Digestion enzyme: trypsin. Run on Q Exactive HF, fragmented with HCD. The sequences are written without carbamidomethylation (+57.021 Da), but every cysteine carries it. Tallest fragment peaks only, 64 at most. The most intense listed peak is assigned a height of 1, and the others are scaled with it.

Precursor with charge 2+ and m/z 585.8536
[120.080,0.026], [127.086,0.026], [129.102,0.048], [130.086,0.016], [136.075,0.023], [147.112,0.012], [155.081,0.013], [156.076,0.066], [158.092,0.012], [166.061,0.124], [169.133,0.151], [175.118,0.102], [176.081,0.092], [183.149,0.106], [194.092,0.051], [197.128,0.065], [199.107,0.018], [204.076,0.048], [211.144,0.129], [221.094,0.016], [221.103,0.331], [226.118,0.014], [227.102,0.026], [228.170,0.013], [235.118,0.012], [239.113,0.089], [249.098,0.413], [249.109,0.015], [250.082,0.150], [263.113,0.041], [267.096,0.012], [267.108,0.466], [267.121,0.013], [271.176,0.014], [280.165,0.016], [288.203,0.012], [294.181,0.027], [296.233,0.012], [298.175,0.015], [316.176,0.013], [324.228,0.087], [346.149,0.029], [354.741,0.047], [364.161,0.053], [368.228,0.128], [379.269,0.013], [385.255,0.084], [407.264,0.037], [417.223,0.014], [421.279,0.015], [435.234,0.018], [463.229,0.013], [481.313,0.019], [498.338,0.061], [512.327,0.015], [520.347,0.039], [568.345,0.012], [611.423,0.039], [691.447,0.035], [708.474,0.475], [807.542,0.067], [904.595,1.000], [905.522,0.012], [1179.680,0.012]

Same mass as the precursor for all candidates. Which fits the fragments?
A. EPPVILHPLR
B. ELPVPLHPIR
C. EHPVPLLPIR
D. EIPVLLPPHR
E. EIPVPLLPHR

Best fit: C
Count the b and y ions that match: 4 for A, 3 for B, 12 for C, 1 for D and 1 for E.

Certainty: 99%
Assigned peaks:
m/z 175.12: y1 +R
m/z 288.20: y2 +I
m/z 385.26: y3 +P
m/z 498.34: y4 +L
m/z 611.42: y5 +L
m/z 708.47: y6 +P
m/z 354.74: y6(2+)
m/z 807.54: y7 +V
m/z 904.60: y8 +P
m/z 267.11: b2 +EH
m/z 364.16: b3 +P
m/z 463.23: b4 +V
m/z 158.09: y1-17
m/z 271.18: y2-17
m/z 368.23: y3-17
m/z 481.31: y4-17
m/z 691.45: y6-17
m/z 249.10: b2-18
m/z 346.15: b3-18
m/z 239.11: a2
m/z 435.23: a4
m/z 169.13: int PV-28
m/z 183.15: int PL-28
m/z 197.13: int PV
m/z 211.14: int PL
m/z 235.12: int HP
m/z 294.18: int PVP
m/z 324.23: int PLL
m/z 407.26: int PVPL
m/z 421.28: int PLLP
m/z 520.35: int PVPLL